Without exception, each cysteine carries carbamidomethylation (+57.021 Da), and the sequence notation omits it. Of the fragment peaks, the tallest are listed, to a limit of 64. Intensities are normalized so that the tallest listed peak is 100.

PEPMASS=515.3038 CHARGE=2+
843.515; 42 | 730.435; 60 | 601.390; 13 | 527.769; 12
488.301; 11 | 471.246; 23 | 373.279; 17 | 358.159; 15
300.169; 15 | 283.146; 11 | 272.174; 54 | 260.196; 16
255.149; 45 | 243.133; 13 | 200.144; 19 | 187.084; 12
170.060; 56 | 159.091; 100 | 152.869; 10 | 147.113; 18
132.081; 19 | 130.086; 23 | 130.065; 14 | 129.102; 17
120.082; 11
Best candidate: WLEIDLLK
Estimated probability: 99%
Runners-up: none close
Calculated monoisotopic mass: 1028.5906 Da
Precursor mass error: +2.3 ppm
Share of listed intensity explained: 68%
Bonds covered: 7 of 7
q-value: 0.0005
Protein match: Coagulation factor V (F5, P12259)
Position in protein: 2122-2129
Protein's organism: Homo sapiens
Precursor neutral mass: 1028.593 Da
Termini: one end was not made by the enzyme
Order not fixed by the main ion series: none
Peak assignments:
129.102: y1-H2O
130.086: y1-NH3
147.113: y1
159.091: imm(W)
243.133: internal LE
260.196: y2
272.174: a2
300.169: b2
358.159: internal EID
373.279: y3
471.246: internal LEID
488.301: y4
601.390: y5
730.435: y6
843.515: y7

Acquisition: The sample originates from Homo sapiens. The digesting enzyme was trypsin. Note that the data were acquired on LTQ Orbitrap Elite with HCD fragmentation.